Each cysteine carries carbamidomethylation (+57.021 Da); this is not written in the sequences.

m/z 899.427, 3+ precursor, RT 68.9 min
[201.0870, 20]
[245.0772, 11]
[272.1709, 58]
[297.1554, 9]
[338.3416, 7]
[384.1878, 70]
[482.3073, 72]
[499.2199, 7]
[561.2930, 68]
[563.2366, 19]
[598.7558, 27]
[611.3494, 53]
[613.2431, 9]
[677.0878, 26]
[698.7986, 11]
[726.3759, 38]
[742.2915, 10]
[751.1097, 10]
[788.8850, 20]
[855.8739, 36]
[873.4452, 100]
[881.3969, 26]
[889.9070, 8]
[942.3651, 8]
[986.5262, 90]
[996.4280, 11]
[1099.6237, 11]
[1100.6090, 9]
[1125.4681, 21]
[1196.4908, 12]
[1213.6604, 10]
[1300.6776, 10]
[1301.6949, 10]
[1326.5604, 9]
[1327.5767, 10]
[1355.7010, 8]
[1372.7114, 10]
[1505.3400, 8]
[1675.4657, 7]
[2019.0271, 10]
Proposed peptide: SPAQPDDGIDEAEASNLLFDEPIPR (confidence 98%)
Chemical formula: C116H178N30O44
Bonds covered: 13 of 24
Species: Homo sapiens
Precursor neutral mass: 2695.259 Da
Peaks accounted for:
| m/z | ion |
|---|---|
| 873.4452 | y7 |
| 986.5262 | y8 |
| 482.3073 | y4 |
| 384.1878 | b4 |
| 272.1709 | y2 |
| 611.3494 | y5 |
| 726.3759 | y6 |
| 881.3969 | b9 |
| 1125.4681 | b11 |
| 201.0870 | internal EA |
| 1196.4908 | b12 |
| 245.0772 | internal DE |
| 996.4280 | b10 |
| 1300.6776 | y11 |
| 1213.6604 | y10 |
| 297.1554 | internal PAQ |
| 613.2431 | internal PDDGID |

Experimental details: The material is from Homo sapiens. Digested with trypsin. Fragmentation was carried out by HCD.